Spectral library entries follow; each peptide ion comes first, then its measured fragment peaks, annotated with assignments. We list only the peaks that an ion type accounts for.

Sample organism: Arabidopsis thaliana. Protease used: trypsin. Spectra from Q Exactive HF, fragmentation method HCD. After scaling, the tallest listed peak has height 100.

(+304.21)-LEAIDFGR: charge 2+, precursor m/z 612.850
102.055,4 <imm. E>;
112.087,7 <imm. R-NH3>;
120.081,20 <imm. F>;
158.093,12 <y1-NH3>;
175.119,29 <y1>;
215.114,9 <y2-NH3>;
232.141,7 <y2>;
300.155,3 <int AID>;
305.214,10 <cleaved tag>;
362.182,8 <y3-NH3>;
379.209,100 <y3>;
390.304,6 <a1>;
418.298,13 <b1>;
477.210,4 <y4-NH3>;
494.236,5 <y4>;
547.342,14 <b2>;
618.378,17 <b3>;
678.358,14 <y6>;
731.460,4 <b4>;
807.401,6 <y7>;
846.489,19 <b5>
How sure: 99%

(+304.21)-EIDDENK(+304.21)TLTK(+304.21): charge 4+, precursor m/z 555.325
102.056,31 <imm. E>;
187.144,15 <int TL-CO>;
203.066,3 <int DD-CO>;
215.139,3 <int TL>;
217.082,4 <int DE-CO>;
229.119,3 <int ID>;
231.062,9 <int DD>;
245.077,10 <int DE>;
305.214,67 <cleaved tag>;
406.263,6 <a1>;
434.257,69 <b1>;
451.320,44 <y1>;
519.350,6 <a2>;
529.331,7 <b2-H2O>;
534.357,6 <y2-H2O>;
547.344,40 <b2>;
552.368,100 <y2>;
599.903,4 <y5^2+>;
644.357,5 <b3-H2O>;
647.443,4 <y3-H2O>;
662.368,40 <b3>;
665.453,19 <y3>;
726.896,11 <b7^2+>;
748.495,2 <y4-H2O>;
759.378,3 <b4-H2O>;
766.499,10 <y4>;
768.414,12 <b8-H2O^2+>;
777.395,63 <b4>;
878.443,5 <a5>;
906.438,27 <b5>;
1020.482,4 <b6>
How sure: 99%